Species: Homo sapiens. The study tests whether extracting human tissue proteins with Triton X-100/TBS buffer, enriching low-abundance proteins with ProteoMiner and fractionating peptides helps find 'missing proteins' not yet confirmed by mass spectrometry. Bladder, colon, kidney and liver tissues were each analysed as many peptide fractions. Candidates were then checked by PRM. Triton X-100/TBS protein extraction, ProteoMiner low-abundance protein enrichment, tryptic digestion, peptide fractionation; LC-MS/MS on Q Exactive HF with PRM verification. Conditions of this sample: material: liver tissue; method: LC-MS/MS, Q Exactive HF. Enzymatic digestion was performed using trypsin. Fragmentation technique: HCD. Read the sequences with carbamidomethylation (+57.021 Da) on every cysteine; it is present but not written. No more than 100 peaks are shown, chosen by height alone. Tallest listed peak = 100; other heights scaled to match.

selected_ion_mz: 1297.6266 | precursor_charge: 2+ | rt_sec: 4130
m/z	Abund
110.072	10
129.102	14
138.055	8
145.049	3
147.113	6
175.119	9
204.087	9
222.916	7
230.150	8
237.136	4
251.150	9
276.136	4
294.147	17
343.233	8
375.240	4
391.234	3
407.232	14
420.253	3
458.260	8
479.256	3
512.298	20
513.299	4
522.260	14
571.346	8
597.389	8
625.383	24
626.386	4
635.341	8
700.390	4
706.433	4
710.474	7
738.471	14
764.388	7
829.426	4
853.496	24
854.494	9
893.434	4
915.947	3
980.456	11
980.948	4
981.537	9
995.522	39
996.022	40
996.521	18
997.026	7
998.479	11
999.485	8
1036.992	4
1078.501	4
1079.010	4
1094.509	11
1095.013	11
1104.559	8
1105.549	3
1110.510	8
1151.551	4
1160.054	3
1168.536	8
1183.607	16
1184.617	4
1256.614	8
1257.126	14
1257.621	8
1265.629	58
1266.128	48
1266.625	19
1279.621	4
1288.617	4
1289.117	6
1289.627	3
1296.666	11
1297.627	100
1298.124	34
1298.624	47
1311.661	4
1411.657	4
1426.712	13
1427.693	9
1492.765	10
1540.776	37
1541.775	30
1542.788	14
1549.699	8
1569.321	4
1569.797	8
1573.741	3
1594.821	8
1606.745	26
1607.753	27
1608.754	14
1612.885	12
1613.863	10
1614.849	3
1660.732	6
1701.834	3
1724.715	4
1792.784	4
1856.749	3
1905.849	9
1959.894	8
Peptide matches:
1. KFVHLLDQSDQDFQEELDLM(+15.99)K (prob. 99%)
Modifications: oxidation on M20
Formula: C114H176N28O39S
Error: +0.6 ppm
Share of listed intensity explained: 61%
Taxon: Homo sapiens
Observed mass: 2593.239 Da
Order not shown by the fragments: K1-F2, S9-D10
Peak assignments: Imm-H 110.072, y_1-H2O 129.102, y_1 147.113, y_2-CH4SO 230.150, y_2-H2O 276.136, y_2 294.147, y_3-CH4SO 343.233, b_3 375.240, y_3 407.232, y_4-CH4SO 458.260, b_4 512.298, b_4 iso1 513.299, y_4 522.260, y_5-CH4SO 571.346, a_5 597.389, b_5 625.383, b_5 iso1 626.386, y_5 635.341, y_6-CH4SO 700.390, a_6 710.474, b_6 738.471, y_6 764.388, y_7-CH4SO 829.426, b_7 853.496, b_7 iso1 854.494, y_7 893.434, b_15^2+ 915.947, b_16^2+ 980.456, b_8 981.537, b_17^2+ 1036.992, b_18^2+ 1094.509, b_18^2+ iso1 1095.013, y_9-CH4SO 1104.559, y_18^2+ 1110.510, y_9-NH3 1151.551, y_19^2+ 1160.054, y_9 1168.536, b_10 1183.607, b_10 iso1 1184.617, precursor-CH4SO^2+ 1265.629, precursor-CH4SO^2+ iso1 1266.128, precursor-CH4SO^2+ iso2 1266.625, precursor-H2O^2+ 1288.617, precursor-NH3^2+ 1289.117, precursor-NH3^2+ iso1 1289.627, precursor^2+ 1297.627, precursor^2+ iso1 1298.124, precursor^2+ iso2 1298.624, b_11 1311.661, y_11 1411.657, b_12 1426.712, y_13-CH4SO 1549.699, b_13 1573.741, b_14 1701.834, y_14-NH3 1724.715, y_15-CH4SO 1792.784, y_15 1856.749, b_16 1959.894